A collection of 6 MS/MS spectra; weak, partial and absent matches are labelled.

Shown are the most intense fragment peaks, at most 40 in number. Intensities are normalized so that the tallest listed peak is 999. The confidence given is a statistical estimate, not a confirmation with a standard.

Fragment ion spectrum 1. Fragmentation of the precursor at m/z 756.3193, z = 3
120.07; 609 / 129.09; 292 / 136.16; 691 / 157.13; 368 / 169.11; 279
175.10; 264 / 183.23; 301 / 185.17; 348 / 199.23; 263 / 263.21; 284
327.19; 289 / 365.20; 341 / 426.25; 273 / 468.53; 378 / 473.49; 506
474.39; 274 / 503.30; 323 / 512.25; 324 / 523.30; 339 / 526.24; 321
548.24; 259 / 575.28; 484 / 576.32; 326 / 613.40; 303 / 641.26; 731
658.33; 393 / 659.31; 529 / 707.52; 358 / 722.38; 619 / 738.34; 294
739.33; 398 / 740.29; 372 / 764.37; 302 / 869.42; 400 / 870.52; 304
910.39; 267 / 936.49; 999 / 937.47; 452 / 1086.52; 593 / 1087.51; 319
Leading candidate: not identified

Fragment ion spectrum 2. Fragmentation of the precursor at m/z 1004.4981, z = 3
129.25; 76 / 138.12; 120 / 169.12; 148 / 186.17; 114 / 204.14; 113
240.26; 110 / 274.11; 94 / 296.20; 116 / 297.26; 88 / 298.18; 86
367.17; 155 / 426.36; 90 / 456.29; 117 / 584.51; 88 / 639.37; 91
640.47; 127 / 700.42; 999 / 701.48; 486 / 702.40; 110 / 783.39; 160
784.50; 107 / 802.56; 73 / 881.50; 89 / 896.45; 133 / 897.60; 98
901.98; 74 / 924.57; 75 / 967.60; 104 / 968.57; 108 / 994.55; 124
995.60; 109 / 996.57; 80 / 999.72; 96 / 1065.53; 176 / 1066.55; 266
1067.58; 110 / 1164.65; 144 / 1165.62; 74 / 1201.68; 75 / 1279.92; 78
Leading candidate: no reliable match

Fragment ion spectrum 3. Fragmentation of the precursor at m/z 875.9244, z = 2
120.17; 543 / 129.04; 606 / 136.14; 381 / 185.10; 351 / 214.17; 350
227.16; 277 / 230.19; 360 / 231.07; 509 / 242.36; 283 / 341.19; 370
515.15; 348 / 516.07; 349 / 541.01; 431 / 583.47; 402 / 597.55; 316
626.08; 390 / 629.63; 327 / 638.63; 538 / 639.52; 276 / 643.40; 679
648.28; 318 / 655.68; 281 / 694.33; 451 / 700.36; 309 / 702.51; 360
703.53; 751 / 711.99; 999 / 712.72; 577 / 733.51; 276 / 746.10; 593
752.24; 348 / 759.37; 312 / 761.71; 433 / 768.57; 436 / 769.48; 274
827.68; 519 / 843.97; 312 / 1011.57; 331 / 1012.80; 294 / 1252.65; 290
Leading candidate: FDDHKGPTIS[Phospho]LTQIV (prob. 85%); or FDDHKGPTISLT[Phospho]QIV (prob. 5%); or FDDHKGPT[Phospho]ISLTQIV (prob. 5%)
Too few site-determining ions to place the modification firmly.
Modifications: phosphorylation on S10
Precursor error: +0.2 ppm
Explained intensity: 32%
Bond coverage: 5 of 14
Interpreted peaks under the best match: 711.99 is b13-H3PO4 2+, 643.40 is b5, 638.63 is y12-H3PO4 2+, 231.07 is y2, 768.57 is b14-H3PO4 2+, 541.01 is b10-H3PO4 2+, 341.19 is y3-H2O, 515.15 is b4, 1011.57 is b9, 597.55 is b11-H3PO4 2+, 700.36 is b6

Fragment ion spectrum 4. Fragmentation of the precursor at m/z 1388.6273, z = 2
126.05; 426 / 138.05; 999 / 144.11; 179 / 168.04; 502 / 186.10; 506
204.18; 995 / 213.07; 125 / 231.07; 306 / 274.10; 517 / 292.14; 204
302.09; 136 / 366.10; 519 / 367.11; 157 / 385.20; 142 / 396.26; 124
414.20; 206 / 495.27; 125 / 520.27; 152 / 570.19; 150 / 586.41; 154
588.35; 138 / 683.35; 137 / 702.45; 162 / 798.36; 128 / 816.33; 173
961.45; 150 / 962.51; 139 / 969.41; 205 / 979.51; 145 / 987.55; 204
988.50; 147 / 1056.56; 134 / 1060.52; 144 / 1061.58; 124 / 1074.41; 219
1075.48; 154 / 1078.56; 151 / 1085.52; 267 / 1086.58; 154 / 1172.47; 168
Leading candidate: unknown

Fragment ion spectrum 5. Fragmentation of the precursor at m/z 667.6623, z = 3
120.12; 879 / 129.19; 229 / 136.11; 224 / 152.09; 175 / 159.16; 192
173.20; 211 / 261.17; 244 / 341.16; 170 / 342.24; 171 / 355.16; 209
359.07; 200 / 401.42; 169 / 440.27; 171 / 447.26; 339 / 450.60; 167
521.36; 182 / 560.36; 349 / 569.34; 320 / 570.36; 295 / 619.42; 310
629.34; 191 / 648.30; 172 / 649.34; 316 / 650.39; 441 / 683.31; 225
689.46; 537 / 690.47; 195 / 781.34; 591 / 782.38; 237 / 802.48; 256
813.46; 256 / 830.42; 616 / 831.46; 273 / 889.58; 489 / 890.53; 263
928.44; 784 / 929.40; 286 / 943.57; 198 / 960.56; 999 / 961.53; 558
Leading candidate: S[Phospho]LKEENFIASIELWNK (prob. 99%)
Modifications: phosphorylation on S1
Precursor error: -0.3 ppm
Explained intensity: 77%
Bond coverage: 9 of 15
Interpreted peaks: 960.56 is y8, 120.12 is imm F, 928.44 is b7, 830.42 is b7-H3PO4, 781.34 is b6, 961.53 is y8 isotope, 689.46 is y5, 889.58 is y7, 560.36 is y4, 447.26 is y3, 569.34 is b5-H3PO4, 649.34 is b5-H2O, 929.40 is b7 isotope, 831.46 is b7-H3PO4 isotope, 890.53 is y7 isotope, 802.48 is y6, 261.17 is y2, 782.38 is b6 isotope, 129.19 is y1-H2O, 683.31 is b6-H3PO4, 943.57 is b8-H3PO4 or y8-NH3, 690.47 is y5 isotope, 159.16 is imm W, 521.36 is b8 2+, 648.30 is b11-NH3 2+ or b11-H2O 2+, 440.27 is b4-H3PO4, 342.24 is b6-H3PO4 2+

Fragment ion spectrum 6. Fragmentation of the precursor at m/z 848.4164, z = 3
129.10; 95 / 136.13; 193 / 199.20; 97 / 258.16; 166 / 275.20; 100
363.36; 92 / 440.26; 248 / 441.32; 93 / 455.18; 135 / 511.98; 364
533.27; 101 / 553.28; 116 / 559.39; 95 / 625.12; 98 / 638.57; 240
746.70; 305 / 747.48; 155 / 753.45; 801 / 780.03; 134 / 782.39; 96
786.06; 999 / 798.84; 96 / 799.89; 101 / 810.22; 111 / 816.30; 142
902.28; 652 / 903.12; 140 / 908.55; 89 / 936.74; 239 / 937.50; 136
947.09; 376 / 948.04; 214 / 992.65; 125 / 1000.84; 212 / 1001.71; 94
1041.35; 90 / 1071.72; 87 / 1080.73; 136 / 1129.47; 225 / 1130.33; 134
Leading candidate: unknown

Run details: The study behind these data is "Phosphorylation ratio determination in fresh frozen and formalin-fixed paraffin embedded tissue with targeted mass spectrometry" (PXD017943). Sample organism: Homo sapiens. Acquisition instrument: Orbitrap Fusion Lumos. MS2 resolution: low (0.5 m/z tolerance).